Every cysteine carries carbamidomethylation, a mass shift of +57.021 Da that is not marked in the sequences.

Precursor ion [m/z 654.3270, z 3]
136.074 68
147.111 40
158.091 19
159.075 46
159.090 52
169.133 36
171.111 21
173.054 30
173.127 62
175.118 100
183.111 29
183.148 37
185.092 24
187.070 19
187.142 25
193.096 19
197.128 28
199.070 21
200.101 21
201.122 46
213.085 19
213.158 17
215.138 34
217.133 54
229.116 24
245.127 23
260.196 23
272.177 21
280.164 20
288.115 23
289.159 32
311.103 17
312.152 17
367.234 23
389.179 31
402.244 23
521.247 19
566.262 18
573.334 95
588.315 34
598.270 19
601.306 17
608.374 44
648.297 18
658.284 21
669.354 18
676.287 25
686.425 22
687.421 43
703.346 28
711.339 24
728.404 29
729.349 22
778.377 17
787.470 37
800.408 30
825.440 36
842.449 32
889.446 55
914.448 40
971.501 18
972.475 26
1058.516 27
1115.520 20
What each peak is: 147.111 -> y1 +K | 260.196 -> y2 +L | 669.354 -> y5 +M(ox)YV | 889.446 -> y7 +GY | 159.075 -> b2 +TG | 288.115 -> b3 +E | 676.287 -> b7 | 825.440 -> y7-CH4SO | 971.501 -> y8-NH3 | 658.284 -> b7-H2O | 136.074 -> immonium Y
First choice: TGEPFGSPVTVGYM(ox)YVLK
Match probability: 90%
Elemental formula: C91H137N19O27S
Bond coverage: 7 of 17
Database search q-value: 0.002
Species: Nitrospira moscoviensis
Order taken from the database: T1-G2, P4-S7, P8-V11, G12-Y13, M14-V16

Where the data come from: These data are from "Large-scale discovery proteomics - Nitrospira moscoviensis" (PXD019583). The origin of the sample is Nitrospira moscoviensis. Experimental condition: run type: fraction series; strain: M-1; genome: NZ_CP011801.1; material: cells; medium: NOB mineral salts medium with nitrite; setting: membrane bioreactor, steady state; extract: soluble protein fraction, high pH reversed-phase fractionated; fraction: high pH fraction 6. Proteolysis was carried out with trypsin. MS used: Q Exactive.